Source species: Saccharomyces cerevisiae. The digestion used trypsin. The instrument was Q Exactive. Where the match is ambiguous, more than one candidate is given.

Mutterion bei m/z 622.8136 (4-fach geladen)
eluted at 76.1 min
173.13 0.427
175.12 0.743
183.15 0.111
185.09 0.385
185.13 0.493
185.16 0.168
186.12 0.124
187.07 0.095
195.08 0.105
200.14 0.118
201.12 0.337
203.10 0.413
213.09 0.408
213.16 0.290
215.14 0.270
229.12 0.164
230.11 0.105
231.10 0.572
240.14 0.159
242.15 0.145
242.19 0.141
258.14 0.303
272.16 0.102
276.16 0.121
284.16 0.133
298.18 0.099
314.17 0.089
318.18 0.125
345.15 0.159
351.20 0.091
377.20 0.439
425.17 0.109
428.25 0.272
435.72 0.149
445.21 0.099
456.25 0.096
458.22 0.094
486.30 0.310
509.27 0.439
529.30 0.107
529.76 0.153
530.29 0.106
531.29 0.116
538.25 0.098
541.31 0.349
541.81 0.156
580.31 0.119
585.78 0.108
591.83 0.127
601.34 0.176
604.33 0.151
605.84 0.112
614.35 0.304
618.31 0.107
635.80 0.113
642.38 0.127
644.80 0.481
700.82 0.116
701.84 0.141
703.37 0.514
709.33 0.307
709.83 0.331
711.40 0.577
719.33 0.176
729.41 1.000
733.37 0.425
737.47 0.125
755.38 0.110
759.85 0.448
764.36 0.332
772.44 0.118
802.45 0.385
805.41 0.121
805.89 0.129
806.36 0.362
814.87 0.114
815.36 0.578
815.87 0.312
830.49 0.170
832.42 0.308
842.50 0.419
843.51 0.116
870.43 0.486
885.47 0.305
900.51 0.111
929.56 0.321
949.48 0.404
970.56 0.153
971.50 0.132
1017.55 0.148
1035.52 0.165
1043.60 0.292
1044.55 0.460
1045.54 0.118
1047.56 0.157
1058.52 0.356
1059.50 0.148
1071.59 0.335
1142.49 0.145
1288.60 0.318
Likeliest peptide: LKGEITSLQTETESTHENLTEK, almost certain, 99%
PTMs: none | Elemental formula: C104H174N28O42 | Calculated monoisotopic mass: 2487.2340 Da | Precursor error: -3.5 ppm | From protein: Intracellular protein transport protein USO1 (USO1, P25386) | Protein positions: 742-763 | Neutral mass: 2487.225 Da | Order not fixed by the main ion series: L1-K2, G3-E4, I5-T6, T12-E13, N18-L19, E21-K22
Fragment ions: b2 (242.19); y2-H2O (258.14); y2 (276.16); y3 (377.20); b4 (428.25); y7++ (435.72); internal ENLT (458.22); y9++ (529.76); y10-NH3++ (585.78); b11-H2O++ (591.83); y5 (604.33); precursor-H2O++++ (618.31); y11-H2O++ (635.80); b6 (642.38); y11++ (644.80); y12-NH3++ (700.82); y12++ (709.33); y12++ M+1 (709.83); b7-H2O (711.40); b7 (729.41); y6 (733.37); y13++ (759.85); y14-H2O++ (814.87); y14-NH3++ (815.36); b8 (842.50); y7 (870.43); b9 (970.56); y8 (971.50); y9 (1058.52); b10 (1071.59); y11 (1288.60)